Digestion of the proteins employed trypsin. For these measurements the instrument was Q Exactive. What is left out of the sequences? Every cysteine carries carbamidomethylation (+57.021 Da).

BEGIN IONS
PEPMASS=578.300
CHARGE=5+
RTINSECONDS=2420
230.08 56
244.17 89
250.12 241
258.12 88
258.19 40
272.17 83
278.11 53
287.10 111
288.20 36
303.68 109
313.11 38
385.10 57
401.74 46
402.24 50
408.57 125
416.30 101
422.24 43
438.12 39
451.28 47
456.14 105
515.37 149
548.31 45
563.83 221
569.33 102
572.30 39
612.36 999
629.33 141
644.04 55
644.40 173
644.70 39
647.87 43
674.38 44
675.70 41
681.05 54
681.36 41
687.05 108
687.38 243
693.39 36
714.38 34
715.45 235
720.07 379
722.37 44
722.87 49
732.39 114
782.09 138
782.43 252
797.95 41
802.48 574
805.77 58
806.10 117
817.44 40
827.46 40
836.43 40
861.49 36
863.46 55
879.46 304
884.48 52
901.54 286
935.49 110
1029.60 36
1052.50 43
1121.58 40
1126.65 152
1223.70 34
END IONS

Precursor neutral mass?
Neutral mass: 2886.464 Da; formula: (m/z − 1.00728) × 5.

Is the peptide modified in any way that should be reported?
No, there is none to report.

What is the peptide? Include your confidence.
1) ADNGDAWVEAHGEKLAPPQVSAEVLRK - 99%

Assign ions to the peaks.
230.08 internal DN | 258.12 internal AW | 258.19 y4^2+ | 287.10 internal DNG | 401.74 y7^2+ | 408.57 y11^3+ | 416.30 y3 | 422.24 internal PPQV | 451.28 y8^2+ | 456.14 b5-NH3 | 515.37 y4 | 563.83 y10^2+ | 612.36 y11^2+ | 644.04 y18^3+ | 644.40 y5 | 647.87 y12^2+ | 687.05 y19^3+ | 687.38 y19^3+ isotope | 715.45 y6 | 720.07 y20^3+ | 782.09 y21^3+ | 782.43 y21^3+ isotope | 802.48 y7 | 805.77 y22^3+ | 806.10 y22^3+ isotope | 861.49 y16^2+ | 901.54 y8 | 1029.60 y9 | 1126.65 y10 | 1223.70 y11

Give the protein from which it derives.
Chaperone protein DnaK (dnaK, A0AA40RAK0, Burkholderia ubonensis), residues 96 to 122 (not unique: other genes encoding it, 1).